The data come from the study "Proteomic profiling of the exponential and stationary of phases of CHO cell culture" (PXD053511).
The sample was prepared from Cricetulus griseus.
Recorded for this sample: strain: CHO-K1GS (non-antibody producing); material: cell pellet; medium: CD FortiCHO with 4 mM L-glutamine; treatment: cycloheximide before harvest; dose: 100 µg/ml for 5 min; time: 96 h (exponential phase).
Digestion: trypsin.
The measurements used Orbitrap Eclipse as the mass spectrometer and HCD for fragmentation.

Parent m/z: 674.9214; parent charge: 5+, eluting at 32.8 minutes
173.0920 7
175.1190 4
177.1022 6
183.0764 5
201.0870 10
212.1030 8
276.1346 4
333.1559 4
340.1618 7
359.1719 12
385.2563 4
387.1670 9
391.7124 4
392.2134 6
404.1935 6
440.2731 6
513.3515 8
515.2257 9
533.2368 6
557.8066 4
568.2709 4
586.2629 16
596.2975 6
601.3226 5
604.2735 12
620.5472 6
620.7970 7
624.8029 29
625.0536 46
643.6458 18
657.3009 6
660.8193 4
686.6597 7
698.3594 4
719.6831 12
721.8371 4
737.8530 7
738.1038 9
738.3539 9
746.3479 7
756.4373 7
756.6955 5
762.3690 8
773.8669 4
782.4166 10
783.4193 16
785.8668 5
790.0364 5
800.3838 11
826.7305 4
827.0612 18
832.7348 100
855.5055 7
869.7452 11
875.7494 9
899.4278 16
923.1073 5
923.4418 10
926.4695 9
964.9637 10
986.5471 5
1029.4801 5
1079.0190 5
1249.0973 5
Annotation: 440.2731 [y3 +HRK], 698.3594 [y5 +EE], 926.4695 [y7 +VE], 596.2975 [y9^2 +HQ], 660.8193 [y10^2 +E], 773.8669 [y12^2 +PE], 964.9637 [y15^2 +PRE], 643.6458 [y15^3], 1029.4801 [y16^2 +E], 686.6597 [y16^3], 1079.0190 [y17^2 +V], 719.6831 [y17^3], 762.3690 [y18^3 +Q], 800.3838 [y19^3 +N], 832.7348 [y20^3 +P], 875.7494 [y21^3 +E], 899.4278 [y22^3 +A], 923.1073 [y23^3 +A], 201.0870 [b2 +EA], 533.2368 [b5 +GFQ], 604.2735 [b6 +A], 746.3479 [b8 +AA], 183.0764 [b2-18], 387.1670 [b4-18], 515.2257 [b5-18], 586.2629 [b6-18], 657.3009 [b7-18], 173.0920 [a2], 212.1030 [int. PN], 276.1346 [int. FQ], 333.1559 [int. GFQ], 340.1618 [int. PNQ], 404.1935 [int. AGFQ], 568.2709 [int. PNQVE], 923.4418 [y23^3 isotope]
Matches:
#1 EAGFQAAAEPNQVEPREPEEHQVEEEHRK, 99%
Error: +2.8 ppm
Intensity explained: 58%
Bond coverage: 17 of 28
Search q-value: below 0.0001
Source protein: Golgi integral membrane protein 4 (Golim4, G3HQ97)
Species: Cricetulus griseus
Observed mass: 3369.571 Da
Residues the ladder does not order: E1-A2, G3-Q5, P15-E17, P18-E19, H21-Q22, V23-E24, H27-K29